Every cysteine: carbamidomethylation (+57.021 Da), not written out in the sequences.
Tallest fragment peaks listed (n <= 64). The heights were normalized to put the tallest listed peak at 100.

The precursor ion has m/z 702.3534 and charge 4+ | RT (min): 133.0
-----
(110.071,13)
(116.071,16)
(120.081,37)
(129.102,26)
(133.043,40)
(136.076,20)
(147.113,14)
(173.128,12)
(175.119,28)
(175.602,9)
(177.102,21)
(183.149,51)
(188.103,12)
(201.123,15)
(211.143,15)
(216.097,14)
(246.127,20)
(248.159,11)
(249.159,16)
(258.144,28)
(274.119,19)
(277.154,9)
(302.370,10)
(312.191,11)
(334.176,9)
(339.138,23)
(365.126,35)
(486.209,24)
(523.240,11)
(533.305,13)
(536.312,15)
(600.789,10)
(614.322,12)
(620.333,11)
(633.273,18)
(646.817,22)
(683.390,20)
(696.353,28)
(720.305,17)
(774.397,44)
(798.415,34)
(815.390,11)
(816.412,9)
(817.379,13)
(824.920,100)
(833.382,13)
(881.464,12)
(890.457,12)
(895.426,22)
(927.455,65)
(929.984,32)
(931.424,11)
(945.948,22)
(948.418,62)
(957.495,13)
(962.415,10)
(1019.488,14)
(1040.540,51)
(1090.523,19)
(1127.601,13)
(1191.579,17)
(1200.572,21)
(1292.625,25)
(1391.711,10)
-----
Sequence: SNHFFSLDPITGVVTTAEELDRETK
Posterior probability: 0.99
Modifications: none; Elemental formula: C123H192N32O43; Bonds covered: 18 of 24; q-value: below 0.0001; Protein's organism: Mus musculus; Residues the ladder does not order: S1-H3, G12-V13, E19-D21, R22-E23
Labelled peaks: y15++ 824.920, b8 948.418, int. PI-CO 183.149, y14++ 774.397, immonium F 120.081, y17++ 929.984, y12++ 696.353, y4-H2O++ 258.144, y1-H2O 129.102, y11 1292.625, b4 486.209, b3 339.138, y11++ 646.817, y9 1090.523, b5 633.273, b6 720.305, y10 1191.579, y2-NH3++ 116.071, int. PI 211.143, int. SL 201.123, y1 147.113, y8 1019.488, immonium H 110.071, b7 833.382, y4 533.305, int. SL-CO 173.128, y16++ 881.464, y7 890.457, y2 248.159, y17+++ 620.333, int. PIT 312.191, b7-H2O 815.390, b9++ 523.240, y12 1391.711, y15-NH3++ 816.412
Another precursor seems to contribute: GFCLEDFTFLR (2+, m/z 702.83): y1 175.119, b3 365.126, y4 536.312, y5 683.390, y6 798.415, y7 927.455, y8 1040.540, y9 1200.572

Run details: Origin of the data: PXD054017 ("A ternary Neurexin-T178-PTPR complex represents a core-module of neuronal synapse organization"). Species in the dataset: Mus musculus and Rattus norvegicus. The sample: material: brain membrane fraction; treatment: none (input membranes); method: Q Exactive HF-X, HCD top25. Digestion was done with trypsin. Precursor fragmentation: HCD.